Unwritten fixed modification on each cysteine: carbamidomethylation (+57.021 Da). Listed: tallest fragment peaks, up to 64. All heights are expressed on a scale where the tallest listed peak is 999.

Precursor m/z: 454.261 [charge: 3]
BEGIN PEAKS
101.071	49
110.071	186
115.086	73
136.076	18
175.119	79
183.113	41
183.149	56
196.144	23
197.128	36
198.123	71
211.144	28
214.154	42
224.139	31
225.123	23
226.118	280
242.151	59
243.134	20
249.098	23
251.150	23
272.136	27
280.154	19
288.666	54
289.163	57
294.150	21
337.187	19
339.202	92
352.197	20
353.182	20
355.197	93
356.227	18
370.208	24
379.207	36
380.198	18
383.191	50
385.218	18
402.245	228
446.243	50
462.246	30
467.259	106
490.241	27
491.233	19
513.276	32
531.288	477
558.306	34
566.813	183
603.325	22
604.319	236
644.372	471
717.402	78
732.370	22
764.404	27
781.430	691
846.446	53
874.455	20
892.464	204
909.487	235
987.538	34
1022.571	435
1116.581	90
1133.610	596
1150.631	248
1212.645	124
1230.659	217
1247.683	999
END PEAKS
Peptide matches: {"LPQLQHLELNR": 0.99}
Modified residues: none; Neutral mass: 1359.761 Da
Peaks accounted for:
BEGIN PEAKS
101.071	49 imm Q
110.071	186 imm H
115.086	73 none
136.076	18 none
175.119	79 y1
183.113	41 none
183.149	56 a2
196.144	23 none
197.128	36 none
198.123	71 internal PQ-CO
211.144	28 b2
214.154	42 internal QL-CO
224.139	31 none
225.123	23 internal LE-H2O
226.118	280 internal PQ
242.151	59 internal QL
243.134	20 internal LE
249.098	23 none
251.150	23 internal HL
272.136	27 y2-NH3
280.154	19 none
288.666	54 none
289.163	57 y2
294.150	21 none
337.187	19 none
339.202	92 b3
352.197	20 none
353.182	20 none
355.197	93 none
356.227	18 none
370.208	24 internal QLQ
379.207	36 internal LQH
380.198	18 none
383.191	50 none
385.218	18 y3-NH3
402.245	228 y3
446.243	50 y7-H2O++
462.246	30 none
467.259	106 internal PQLQ
490.241	27 none
491.233	19 none
513.276	32 y4-H2O
531.288	477 y4
558.306	34 none
566.813	183 y9-H2O++
603.325	22 none
604.319	236 internal PQLQH
644.372	471 y5
717.402	78 b6
732.370	22 none
764.404	27 y6-NH3
781.430	691 y6
846.446	53 none
874.455	20 none
892.464	204 y7-NH3
909.487	235 y7
987.538	34 none
1022.571	435 y8
1116.581	90 none
1133.610	596 y9-NH3
1150.631	248 y9
1212.645	124 none
1230.659	217 y10-NH3
1247.683	999 y10
END PEAKS

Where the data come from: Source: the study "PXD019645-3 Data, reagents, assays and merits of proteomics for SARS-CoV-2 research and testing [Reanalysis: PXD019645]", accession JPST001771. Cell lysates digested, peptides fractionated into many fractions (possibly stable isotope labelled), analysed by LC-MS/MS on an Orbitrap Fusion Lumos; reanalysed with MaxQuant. The sample was digested using trypsin. Spectra from Orbitrap Fusion Lumos.